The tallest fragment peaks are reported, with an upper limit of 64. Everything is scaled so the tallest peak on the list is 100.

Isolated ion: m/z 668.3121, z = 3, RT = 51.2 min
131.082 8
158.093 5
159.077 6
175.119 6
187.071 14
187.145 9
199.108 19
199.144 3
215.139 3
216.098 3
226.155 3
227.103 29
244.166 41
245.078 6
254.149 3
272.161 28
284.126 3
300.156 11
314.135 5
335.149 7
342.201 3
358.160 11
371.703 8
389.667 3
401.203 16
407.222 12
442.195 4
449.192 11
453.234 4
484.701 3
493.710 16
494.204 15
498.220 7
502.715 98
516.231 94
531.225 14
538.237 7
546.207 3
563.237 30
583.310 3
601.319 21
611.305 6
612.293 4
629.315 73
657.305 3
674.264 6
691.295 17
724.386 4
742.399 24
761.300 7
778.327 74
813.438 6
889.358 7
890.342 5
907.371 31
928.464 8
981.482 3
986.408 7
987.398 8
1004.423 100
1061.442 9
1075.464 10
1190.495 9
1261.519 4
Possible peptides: {"(+57.02)-TLEDILADAPESQNNC(+57.02)R": "80%"}
Observed mass: 2001.914 Da
Fragment annotation: a1 131.082, y1-17 158.093, b1 159.077, y1 175.119, internal AD 187.071, internal PE-28 199.108, internal SQ 216.098, internal PE 227.103, a2 244.166, internal ED 245.078, b2-18 254.149, b2 272.161, internal DAP 284.126, internal LAD 300.156, internal PES 314.135, y2 335.149, internal DIL 342.201, internal LED 358.160, y6^2 389.667, b3 401.203, internal PESQ 442.195, y3 449.192, y8-18^2 493.710, y8-17^2 494.204, b4-18 498.220, y8^2 502.715, b4 516.231, y9^2 538.237, y4-17 546.207, y4 563.237, a5 601.319, b5-18 611.305, b5 629.315, y5-17 674.264, y5 691.295, b6-18 724.386, b6 742.399, y6-17 761.300, y6 778.327, b7 813.438, y7-18 889.358, y7-17 890.342, y7 907.371, b8 928.464, b9-18 981.482, y8-18 986.408, y8-17 987.398, y8 1004.423, y9 1075.464, y10 1190.495, y11 1261.519

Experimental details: Taxonomy: Homo sapiens. The protease used was trypsin. Mass spectrometer Q Exactive, fragmentation HCD.